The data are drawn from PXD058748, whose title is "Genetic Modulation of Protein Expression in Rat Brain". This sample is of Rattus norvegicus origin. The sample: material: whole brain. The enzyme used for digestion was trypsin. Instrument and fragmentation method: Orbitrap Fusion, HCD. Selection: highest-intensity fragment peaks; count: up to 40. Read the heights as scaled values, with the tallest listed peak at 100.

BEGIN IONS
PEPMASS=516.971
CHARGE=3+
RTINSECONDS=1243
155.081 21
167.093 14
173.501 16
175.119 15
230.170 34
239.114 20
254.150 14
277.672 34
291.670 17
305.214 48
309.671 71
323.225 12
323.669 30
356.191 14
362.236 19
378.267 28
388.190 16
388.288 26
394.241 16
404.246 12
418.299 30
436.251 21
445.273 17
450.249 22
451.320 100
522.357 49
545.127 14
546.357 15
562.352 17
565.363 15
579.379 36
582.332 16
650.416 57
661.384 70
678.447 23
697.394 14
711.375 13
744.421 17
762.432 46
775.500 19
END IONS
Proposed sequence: (tmtpro)-LQDTHAQK(tmtpro), 99%
Modified residues: a TMTpro tag on the N-terminus and a TMTpro tag on K8; Elemental formula: C55[13C]14H115N15[15N]4O20; Calculated mass: 1547.8917 Da; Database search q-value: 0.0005; Neutral mass: 1547.891 Da; Residues the ladder does not order: none
Ions assigned: y1 451.320; y2 579.379; y3 650.416; y4 2+ 394.241; b1 418.299; b2 546.357; b3 661.384; b4 762.432; b5 2+ 450.249; y2-NH3 562.352; y5-NH3 2+ 436.251; b4-H2O 744.421; internal TH 239.114; tag ion 305.214